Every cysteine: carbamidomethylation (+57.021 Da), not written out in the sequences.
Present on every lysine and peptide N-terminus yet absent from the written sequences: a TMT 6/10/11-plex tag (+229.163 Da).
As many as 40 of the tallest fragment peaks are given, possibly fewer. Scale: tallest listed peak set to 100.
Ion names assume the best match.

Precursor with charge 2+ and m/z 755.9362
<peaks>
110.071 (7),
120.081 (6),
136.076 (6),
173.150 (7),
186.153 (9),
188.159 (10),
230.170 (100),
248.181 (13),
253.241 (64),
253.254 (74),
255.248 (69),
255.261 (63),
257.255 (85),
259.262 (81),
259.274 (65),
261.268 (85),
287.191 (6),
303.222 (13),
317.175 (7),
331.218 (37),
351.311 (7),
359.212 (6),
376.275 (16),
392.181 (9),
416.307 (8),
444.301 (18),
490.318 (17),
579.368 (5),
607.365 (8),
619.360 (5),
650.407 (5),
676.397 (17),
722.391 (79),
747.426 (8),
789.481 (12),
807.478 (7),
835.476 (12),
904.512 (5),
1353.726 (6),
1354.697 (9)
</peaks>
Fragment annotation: y1 at 376.28, y2 at 490.32, y3 at 676.40, y4 at 789.48, y5 at 904.51, b1 at 331.22, b2 at 444.30, b3 at 607.37, b4 at 722.39, b5 at 835.48, a1 at 303.22, a2 at 416.31, a3 at 579.37, a5 at 807.48, precursor-NH3^2 at 747.43, int. LYD at 392.18, imm(Y) at 136.08, tag ion at 230.17
First choice: TLYDIWNK (0.99)
Modified residues: only the fixed ones | Chemical formula: C66[13C]8H113N13[15N]2O18 | Error: -1.2 ppm | Bond coverage: 7 of 7 | Residues whose order the peaks leave open: none

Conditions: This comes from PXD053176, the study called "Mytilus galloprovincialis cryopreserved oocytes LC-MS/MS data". This sample is of Mytilus galloprovincialis origin. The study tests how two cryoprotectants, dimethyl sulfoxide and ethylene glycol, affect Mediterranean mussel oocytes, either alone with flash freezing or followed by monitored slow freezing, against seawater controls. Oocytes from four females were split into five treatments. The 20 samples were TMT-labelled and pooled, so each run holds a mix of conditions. The sample: material: oocytes; multiplexed conditions: seawater control, DMSO 1.5 M, ethylene glycol 1.5 M, each cryoprotectant with flash freezing or monitored slow freezing; fraction: 7. Proteolysis was carried out with trypsin. Acquisition was done on LTQ Orbitrap Elite.